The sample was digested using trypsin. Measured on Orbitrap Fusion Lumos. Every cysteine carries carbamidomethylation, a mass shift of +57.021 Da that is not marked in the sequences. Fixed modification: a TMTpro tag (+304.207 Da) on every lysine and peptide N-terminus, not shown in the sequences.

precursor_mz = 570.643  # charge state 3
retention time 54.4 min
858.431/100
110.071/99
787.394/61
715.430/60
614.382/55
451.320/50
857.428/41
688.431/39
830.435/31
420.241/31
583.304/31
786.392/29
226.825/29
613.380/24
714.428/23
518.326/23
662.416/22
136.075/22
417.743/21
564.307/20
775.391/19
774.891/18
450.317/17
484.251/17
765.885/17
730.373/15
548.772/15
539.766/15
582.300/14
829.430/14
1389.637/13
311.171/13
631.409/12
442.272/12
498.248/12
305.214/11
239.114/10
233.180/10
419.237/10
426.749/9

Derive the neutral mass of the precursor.
M = (m/z − 1.00728) × 3 = 1708.907 Da.

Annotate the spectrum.
ion	m/z
y1	451.320
y2	614.382
y3	715.430
y4^2+	426.749
y7^2+	564.307
b1	420.241
b2	583.304
b3	730.373
b4	787.394
b5	858.431
b6^2+	498.248
b7^2+	548.772
y4-H2O^2+	417.743
b7-H2O^2+	539.766
a5	830.435
int HT	239.114
H immonium	110.071
Y immonium	136.075
intact tag	305.214

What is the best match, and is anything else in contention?
#1 DYFGAHTYK	99%